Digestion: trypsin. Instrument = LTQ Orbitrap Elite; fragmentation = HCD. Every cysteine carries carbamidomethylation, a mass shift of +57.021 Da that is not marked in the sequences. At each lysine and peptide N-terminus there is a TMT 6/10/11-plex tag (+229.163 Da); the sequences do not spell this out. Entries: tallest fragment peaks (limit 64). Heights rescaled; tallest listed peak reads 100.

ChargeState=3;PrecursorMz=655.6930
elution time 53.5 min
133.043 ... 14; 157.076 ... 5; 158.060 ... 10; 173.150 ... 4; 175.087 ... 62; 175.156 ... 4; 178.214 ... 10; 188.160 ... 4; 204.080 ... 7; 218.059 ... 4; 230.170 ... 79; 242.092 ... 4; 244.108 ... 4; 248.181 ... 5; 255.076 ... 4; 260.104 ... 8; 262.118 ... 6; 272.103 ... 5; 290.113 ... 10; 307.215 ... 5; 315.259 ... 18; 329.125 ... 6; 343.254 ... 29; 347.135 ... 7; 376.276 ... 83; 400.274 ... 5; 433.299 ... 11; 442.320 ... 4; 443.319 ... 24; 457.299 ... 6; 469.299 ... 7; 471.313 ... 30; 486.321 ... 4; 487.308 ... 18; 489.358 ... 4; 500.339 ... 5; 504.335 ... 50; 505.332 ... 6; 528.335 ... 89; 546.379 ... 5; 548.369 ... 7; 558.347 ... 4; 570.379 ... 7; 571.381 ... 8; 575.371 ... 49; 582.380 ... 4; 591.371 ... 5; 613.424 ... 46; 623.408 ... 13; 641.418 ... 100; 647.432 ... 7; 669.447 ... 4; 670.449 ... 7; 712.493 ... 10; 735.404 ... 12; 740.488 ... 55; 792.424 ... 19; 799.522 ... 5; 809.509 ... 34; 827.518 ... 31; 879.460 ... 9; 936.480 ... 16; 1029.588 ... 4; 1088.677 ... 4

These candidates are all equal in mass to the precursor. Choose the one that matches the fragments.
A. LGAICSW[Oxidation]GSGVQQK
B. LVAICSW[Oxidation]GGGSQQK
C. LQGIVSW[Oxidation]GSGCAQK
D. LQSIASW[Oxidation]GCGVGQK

Answer: C
b and y ions that find a matching peak: 5 for A, 4 for B, 14 for C and 5 for D.

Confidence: good
Identified fragments:
133.043  immonium C(cam)
218.059  internal GC
230.170  tag ion
260.104  internal W[Oxidation]G
262.118  internal SW[Oxidation]-CO
272.103  internal SW[Oxidation]-H2O
290.113  internal SW[Oxidation]
315.259  a1
329.125  internal SW[Oxidation]G-H2O
343.254  b1
347.135  internal SW[Oxidation]G
376.276  y1
443.319  a2
471.313  b2
486.321  y2-H2O
487.308  y2-NH3
500.339  a3
504.335  y2
528.335  b3
558.347  y3-NH3
575.371  y3
613.424  a4
623.408  b4-H2O
641.418  b4
712.493  a5
735.404  y4
740.488  b5
792.424  y5
799.522  a6
809.509  b6-H2O
827.518  b6
879.460  y6
936.480  y7
1029.588  b7